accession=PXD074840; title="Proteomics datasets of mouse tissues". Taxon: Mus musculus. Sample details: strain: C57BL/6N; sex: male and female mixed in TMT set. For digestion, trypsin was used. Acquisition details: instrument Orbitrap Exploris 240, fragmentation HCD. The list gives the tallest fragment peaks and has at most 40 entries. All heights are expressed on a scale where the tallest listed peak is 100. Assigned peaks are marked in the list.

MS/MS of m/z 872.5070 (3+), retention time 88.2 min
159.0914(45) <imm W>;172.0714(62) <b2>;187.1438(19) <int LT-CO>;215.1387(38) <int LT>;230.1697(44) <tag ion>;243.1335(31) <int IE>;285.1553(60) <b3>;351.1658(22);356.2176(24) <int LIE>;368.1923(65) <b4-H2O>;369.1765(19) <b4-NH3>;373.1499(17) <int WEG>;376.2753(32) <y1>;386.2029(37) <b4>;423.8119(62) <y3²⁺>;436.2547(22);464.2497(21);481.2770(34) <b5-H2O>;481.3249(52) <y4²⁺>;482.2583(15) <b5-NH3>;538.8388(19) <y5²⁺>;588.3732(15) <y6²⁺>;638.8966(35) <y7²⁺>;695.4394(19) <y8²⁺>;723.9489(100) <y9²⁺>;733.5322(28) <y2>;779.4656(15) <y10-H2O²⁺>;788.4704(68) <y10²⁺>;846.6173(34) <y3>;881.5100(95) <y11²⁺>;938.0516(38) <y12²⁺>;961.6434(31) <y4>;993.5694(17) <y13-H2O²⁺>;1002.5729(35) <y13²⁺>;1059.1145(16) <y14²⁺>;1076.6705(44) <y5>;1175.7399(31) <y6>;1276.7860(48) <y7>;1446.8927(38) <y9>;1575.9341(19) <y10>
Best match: NGLTLIELWEGLTVDDIK[TMT6plex]K[TMT6plex] (confidence 99%)
Mods: a TMT 6/10/11-plex tag on K18 and a TMT 6/10/11-plex tag on K19 | Chemical formula: C114[13C]8H201N25[15N]2O35 | From protein: Succinyl-CoA:3-ketoacid coenzyme A transferase 1, mitochondrial (Oxct1, Q9D0K2) | Taxon: Mus musculus | Stretches of unproven order: N1-G2